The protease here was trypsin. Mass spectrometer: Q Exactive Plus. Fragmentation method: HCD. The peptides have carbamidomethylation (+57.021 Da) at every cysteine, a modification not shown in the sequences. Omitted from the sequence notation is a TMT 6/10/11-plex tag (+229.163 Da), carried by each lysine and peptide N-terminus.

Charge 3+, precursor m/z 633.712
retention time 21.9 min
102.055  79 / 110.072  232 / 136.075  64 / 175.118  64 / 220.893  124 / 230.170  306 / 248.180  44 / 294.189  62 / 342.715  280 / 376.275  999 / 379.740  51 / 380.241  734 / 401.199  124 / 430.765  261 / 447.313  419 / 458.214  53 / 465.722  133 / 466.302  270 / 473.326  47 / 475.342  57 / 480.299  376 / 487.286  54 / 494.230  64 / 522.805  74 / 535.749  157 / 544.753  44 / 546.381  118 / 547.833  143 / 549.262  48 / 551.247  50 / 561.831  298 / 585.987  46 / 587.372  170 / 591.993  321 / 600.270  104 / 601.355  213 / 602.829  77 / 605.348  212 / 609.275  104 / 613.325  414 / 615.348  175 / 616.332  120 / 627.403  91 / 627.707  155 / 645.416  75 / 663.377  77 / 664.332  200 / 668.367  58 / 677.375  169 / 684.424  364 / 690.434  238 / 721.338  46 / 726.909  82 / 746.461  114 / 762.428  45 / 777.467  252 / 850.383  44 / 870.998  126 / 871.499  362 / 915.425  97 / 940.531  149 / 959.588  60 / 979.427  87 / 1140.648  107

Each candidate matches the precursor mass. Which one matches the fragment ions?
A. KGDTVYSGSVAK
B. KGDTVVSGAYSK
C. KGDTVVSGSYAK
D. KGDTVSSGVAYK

Option: A; peptide: KGDTVYSGSVAK.

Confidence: secure
Identified fragments:
m/z 136.08: imm. Y
m/z 230.17: tag ion
m/z 376.28: y1
m/z 380.24: b3²⁺
m/z 430.77: b4²⁺
m/z 447.31: y2
m/z 480.30: b5²⁺
m/z 546.38: y3
m/z 561.83: b6²⁺
m/z 605.35: b7²⁺
m/z 627.71: precursor-H2O³⁺
m/z 668.37: b9-H2O²⁺
m/z 677.38: b9²⁺
m/z 690.43: y5
m/z 726.91: b10²⁺
m/z 762.43: b11²⁺
m/z 777.47: y6
m/z 940.53: y7
m/z 959.59: b5
m/z 1140.65: y9